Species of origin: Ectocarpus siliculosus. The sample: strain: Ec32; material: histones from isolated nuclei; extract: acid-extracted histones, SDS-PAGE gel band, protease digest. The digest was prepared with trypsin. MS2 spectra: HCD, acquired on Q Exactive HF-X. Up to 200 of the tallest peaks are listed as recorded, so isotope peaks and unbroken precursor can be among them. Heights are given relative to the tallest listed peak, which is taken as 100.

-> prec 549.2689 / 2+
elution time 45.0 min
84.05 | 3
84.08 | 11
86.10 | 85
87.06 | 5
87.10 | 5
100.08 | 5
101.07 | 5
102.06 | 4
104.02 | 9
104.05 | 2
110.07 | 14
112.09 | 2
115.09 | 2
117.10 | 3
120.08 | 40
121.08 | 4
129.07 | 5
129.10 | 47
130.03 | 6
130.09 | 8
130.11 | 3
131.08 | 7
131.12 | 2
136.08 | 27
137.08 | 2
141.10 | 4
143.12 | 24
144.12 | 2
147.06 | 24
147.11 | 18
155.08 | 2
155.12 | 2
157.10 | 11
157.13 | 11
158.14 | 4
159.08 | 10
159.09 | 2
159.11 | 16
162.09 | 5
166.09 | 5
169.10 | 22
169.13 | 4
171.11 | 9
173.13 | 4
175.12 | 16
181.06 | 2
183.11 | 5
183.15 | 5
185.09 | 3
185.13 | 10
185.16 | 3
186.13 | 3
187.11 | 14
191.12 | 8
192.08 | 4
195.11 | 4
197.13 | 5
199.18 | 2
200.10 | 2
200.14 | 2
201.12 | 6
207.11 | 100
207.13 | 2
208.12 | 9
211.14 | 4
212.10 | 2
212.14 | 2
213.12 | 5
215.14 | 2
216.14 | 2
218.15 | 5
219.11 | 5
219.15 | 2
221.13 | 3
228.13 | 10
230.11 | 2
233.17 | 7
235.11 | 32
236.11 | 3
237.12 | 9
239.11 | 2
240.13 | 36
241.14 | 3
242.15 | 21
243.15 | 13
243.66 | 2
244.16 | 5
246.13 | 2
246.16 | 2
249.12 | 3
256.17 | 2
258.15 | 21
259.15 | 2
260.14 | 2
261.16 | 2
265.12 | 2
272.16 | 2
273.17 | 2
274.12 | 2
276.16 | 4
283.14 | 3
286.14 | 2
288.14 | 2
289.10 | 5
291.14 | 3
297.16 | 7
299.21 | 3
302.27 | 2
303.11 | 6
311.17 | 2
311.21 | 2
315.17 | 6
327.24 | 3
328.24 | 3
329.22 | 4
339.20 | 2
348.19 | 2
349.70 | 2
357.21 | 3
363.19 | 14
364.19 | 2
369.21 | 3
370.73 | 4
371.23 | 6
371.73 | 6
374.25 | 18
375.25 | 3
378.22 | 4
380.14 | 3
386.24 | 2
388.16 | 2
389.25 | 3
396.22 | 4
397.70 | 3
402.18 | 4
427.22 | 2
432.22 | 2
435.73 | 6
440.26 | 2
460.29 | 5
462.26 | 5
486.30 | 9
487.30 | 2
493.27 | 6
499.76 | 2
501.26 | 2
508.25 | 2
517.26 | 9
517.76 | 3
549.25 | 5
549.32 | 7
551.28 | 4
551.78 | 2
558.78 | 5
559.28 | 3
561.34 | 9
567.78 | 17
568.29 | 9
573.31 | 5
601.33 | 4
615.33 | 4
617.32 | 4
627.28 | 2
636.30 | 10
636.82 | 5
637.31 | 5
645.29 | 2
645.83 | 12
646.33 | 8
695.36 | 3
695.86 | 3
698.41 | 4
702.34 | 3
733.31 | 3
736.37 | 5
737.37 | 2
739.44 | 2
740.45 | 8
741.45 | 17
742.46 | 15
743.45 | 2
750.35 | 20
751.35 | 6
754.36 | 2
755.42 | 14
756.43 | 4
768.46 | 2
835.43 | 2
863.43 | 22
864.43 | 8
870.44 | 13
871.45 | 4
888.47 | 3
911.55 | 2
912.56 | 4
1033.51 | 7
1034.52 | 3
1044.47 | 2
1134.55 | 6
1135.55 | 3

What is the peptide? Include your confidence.
SFLNC[+71.0371]VSEK - 0.90

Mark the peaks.
ion	m/z
y1	147.11
y3	363.19
y4	462.26
y5	636.30
y6	750.35
y7	863.43
y7^2	432.22
b2	235.11
b3	348.19
y1-H2O	129.10
y1-NH3	130.09
y2-H2O	258.15
y6-NH3	733.31
a2	207.11
NC[+71.0371]V internal	388.16
LNC[+71.0371] internal	402.18
FLNC[+71.0371] internal	549.25
imm E-H2O	84.05
imm K-NH3	84.08
imm L/I	86.10
imm N	87.06
imm E	102.06
imm F	120.08
imm L/I M+1	87.10
imm F M+1	121.08
y1-H2O M+1	130.11
a2 M+1	208.12
b2 M+1	236.11
y2-H2O M+1	259.15
y3 M+1	364.19
y6 M+1	751.35
y7 M+1	864.43

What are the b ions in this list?
b2 and b3.